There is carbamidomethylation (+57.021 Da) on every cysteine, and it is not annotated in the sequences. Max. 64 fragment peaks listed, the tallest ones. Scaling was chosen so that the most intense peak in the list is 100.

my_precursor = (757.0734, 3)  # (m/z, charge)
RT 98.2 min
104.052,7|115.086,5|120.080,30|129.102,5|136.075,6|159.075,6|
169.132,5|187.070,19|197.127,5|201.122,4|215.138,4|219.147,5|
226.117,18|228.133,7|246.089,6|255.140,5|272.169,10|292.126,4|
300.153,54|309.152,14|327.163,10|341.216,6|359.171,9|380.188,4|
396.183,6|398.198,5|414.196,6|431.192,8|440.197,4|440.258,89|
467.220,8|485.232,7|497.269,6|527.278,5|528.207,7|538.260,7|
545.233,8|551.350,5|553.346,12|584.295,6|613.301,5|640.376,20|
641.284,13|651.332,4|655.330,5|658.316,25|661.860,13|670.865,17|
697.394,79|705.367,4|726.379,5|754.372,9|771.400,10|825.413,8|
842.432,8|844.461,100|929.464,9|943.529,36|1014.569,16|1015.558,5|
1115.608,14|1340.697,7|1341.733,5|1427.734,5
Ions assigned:
- 272.17: y2+ +PR
- 440.26: y4+ +PA
- 553.35: y5+ +L
- 640.38: y6+ +S
- 697.39: y7+ +G
- 844.46: y8+ +F
- 943.53: y9+ +V
- 1014.57: y10+ +A
- 1115.61: y11+ +T
- 670.87: y13++ +PQ
- 187.07: b2+ +DA
- 300.15: b3+ +L
- 431.19: b4+ +M
- 545.23: b5+ +N
- 658.32: b6+ +L
- 771.40: b7+ +L
- 842.43: b8+ +A
- 929.46: b9+ +S
- 255.14: y2-NH3+
- 661.86: y13-H2O++
- 705.37: y14-H2O++
- 528.21: b5-NH3+
- 754.37: b7-NH3+
- 825.41: b8-NH3+
- 159.08: a2+
- 201.12: internal-SL
- 226.12: internal-PQ
- 228.13: internal-NL
- 246.09: internal-MN
- 292.13: internal-FGS
- 309.15: internal-PQT-H2O
- 327.16: internal-PQT
- 341.22: internal-NLL
- 359.17: internal-LMN
- 398.20: internal-PQTA
- 414.20: internal-SPQT
- 497.27: internal-PQTAV
- 104.05: imm. M
- 120.08: imm. F
Peptide call: DALMNLLASPQTAVFGSLPAPR - 0.99
Modified residues: none; Elemental formula: C101H165N27O30S; Mass error: +2.1 ppm; Intensity explained: 84%; Cleavages seen: 17 of 21; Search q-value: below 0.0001; Protein: AAA+ ATPase domain-containing protein (AXG93_146s1160, A0A176W8U7); Protein positions: 133-154; Observed mass: 2268.198 Da

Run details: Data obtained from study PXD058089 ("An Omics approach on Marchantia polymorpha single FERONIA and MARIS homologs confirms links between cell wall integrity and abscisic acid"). Taxonomy: Marchantia polymorpha. Sample conditions: run type: fraction series; material: thallus with rhizoids; pooled conditions: Tak-1, Tak-2, Mpfer-1, Mpmri-1; extract: strong cation exchange fractionation; fraction: SCX fraction 8. Cleavage enzyme: trypsin. Mass spectrometer: Q Exactive Plus. Fragmentation method: HCD.